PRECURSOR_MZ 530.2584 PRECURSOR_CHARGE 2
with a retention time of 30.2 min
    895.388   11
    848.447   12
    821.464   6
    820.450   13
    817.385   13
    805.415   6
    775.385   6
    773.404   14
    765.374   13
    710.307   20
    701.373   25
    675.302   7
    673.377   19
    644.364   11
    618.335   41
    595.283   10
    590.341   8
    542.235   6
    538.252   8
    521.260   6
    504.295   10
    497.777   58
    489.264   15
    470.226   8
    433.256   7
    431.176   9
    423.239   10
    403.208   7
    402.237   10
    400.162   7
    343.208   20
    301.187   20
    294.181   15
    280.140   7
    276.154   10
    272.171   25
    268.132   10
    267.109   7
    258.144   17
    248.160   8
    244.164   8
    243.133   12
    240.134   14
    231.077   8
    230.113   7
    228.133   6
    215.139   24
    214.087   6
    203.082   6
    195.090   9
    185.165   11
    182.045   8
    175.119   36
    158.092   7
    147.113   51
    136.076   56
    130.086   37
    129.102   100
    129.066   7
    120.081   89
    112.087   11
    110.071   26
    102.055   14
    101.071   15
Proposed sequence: LEAAHFDEK
ID confidence: high, 99%
Close rivals: none found
Chemical formula: C47H70N12O16
Theoretical neutral mass: 1058.5033 Da
Error: -1.0 ppm
Intensity explained: 40%
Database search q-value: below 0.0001
Species: Homo sapiens
Observed mass: 1058.502 Da
Residues whose order the peaks leave open: L1-E2, F6-D7
Annotated peaks: 102.06 imm. E, 110.07 imm. H, 120.08 imm. F, 129.10 y1-H2O, 130.09 y1-NH3, 147.11 y1, 215.14 a2, 243.13 b2, 258.14 y2-H2O, 276.15 y2, 280.14 internal AAH, 400.16 internal HFD, 521.26 parent-H2O^2, 538.25 y4, 675.30 y5, 817.39 y7, 895.39 b8-H2O

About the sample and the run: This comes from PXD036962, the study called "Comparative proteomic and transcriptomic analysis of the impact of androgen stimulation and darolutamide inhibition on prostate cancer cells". Species sampled: Homo sapiens. The sample: strain: VCaP; material: prostate cancer cell line. Proteolysis: trypsin. MS/MS on Q Exactive Plus, fragmentation by HCD.